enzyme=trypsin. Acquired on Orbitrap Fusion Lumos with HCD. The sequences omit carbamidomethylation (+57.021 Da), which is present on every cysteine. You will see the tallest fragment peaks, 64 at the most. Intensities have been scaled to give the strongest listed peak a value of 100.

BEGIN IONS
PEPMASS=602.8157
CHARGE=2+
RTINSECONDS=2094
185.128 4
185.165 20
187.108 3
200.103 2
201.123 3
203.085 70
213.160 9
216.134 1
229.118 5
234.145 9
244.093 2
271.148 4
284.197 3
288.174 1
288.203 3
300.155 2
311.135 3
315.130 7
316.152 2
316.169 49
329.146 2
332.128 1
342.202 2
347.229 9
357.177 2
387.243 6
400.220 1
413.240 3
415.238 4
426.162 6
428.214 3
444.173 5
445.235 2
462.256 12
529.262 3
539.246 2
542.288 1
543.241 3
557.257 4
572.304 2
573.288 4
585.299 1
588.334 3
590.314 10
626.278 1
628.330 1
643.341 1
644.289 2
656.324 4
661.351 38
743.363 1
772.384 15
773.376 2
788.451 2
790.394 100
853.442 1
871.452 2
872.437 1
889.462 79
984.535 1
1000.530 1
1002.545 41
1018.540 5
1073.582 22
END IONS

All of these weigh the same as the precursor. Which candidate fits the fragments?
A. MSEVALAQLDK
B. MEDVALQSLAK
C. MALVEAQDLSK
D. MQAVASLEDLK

Answer: C

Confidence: high
Peak labels:
int. AL: 185.13
int. LV-CO: 185.17
int. AQ: 200.10
int. LS: 201.12
b2: 203.09
int. LV: 213.16
y2-H2O: 216.13
int. VE: 229.12
y2: 234.15
int. QD: 244.09
int. ALV: 284.20
a3: 288.17
int. VEA: 300.16
int. EAQ-H2O: 311.14
int. AQD: 315.13
int. DLS: 316.15
b3: 316.17
int. EAQ: 329.15
int. LVE: 342.20
y3: 347.23
int. QDL: 357.18
a4: 387.24
int. ALVE: 413.24
b4: 415.24
int. VEAQ: 428.21
int. EAQD: 444.17
y8^2: 445.24
y4: 462.26
y5-H2O: 572.30
y5-NH3: 573.29
y5: 590.31
y6-H2O: 643.34
y6: 661.35
y7-H2O: 772.38
y7: 790.39
y8-H2O: 871.45
y8-NH3: 872.44
y8: 889.46
y9-H2O: 984.54
y9: 1002.55
y10: 1073.58